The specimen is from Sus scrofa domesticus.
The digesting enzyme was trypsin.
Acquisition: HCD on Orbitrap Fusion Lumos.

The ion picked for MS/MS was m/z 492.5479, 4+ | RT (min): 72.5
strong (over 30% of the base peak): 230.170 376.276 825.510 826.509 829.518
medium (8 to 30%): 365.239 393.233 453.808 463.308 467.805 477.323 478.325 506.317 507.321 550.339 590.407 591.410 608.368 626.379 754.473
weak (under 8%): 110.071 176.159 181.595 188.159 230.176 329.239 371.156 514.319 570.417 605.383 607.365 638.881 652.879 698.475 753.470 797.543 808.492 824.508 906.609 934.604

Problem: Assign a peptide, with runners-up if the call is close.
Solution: VLK[TMT6plex]QVHPDTGISSK[TMT6plex]
Estimated confidence: 99%
Other candidates: nothing close

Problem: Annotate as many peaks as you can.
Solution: 110.071 is immonium H, 230.170 is cleaved tag, 376.276 is y1, 463.308 is y2, 467.805 is b6^2, 507.321 is b7-H2O^2, 550.339 is y3, 570.417 is b3, 652.879 is b10^2, 698.475 is b4, 797.543 is b5, 906.609 is a6, 934.604 is b6

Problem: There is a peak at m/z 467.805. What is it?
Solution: At m/z 467.805: b6^2, corresponding to the first 6 residues (VLKQVH), charge 2+.

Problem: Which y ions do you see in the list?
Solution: y1, y2 and y3.

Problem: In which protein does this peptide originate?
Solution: Histone H2B (H2BC9, A0A8D0R4J0), residues 241 to 254 (other genes whose proteins hold it: 56).

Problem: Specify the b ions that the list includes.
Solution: b3, b4, b5, b6 and b10.